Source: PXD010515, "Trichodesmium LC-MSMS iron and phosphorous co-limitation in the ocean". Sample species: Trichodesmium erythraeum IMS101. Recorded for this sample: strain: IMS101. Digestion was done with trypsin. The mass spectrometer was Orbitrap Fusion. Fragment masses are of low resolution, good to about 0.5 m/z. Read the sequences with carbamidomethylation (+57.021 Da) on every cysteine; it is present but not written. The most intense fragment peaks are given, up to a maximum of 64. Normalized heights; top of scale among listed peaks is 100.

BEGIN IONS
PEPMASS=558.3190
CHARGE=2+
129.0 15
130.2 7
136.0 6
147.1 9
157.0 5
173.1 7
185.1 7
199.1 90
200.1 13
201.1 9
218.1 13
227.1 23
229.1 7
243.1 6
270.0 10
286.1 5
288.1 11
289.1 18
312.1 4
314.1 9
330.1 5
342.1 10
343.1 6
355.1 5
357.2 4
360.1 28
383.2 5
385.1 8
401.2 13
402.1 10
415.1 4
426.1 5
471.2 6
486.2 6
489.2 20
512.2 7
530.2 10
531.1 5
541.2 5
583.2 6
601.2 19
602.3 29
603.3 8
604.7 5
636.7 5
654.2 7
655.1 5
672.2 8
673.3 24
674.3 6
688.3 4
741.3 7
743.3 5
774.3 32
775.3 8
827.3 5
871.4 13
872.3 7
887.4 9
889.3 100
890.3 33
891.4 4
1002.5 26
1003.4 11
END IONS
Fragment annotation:
- 147.1: y1+ +K
- 218.1: y2+ +A
- 289.1: y3+ +A
- 360.1: y4+ +A
- 489.2: y5+ +E
- 602.3: y6+ +L
- 673.3: y7+ +A
- 774.3: y8+ +T
- 889.3: y9+ +D
- 1002.5: y10+ +L
- 227.1: b2+ +IL
- 342.1: b3+ +D
- 827.3: b8+
- 129.0: y1-H2O+
- 471.2: y5-H2O+
- 871.4: y9-H2O+
- 199.1: a2+
- 314.1: a3+
- 415.1: a4+
- 486.2: a5+
- 603.3: y6+ iso1
- 674.3: y7+ iso1
- 775.3: y8+ iso1
- 890.3: y9+ iso1
- 1003.4: y10+ iso1
Sequences that fit:
- ILDTALEAAAK | 99%
PTMs: none
Monoisotopic mass: 1114.6234 Da
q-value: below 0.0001
Residues the ladder does not order: none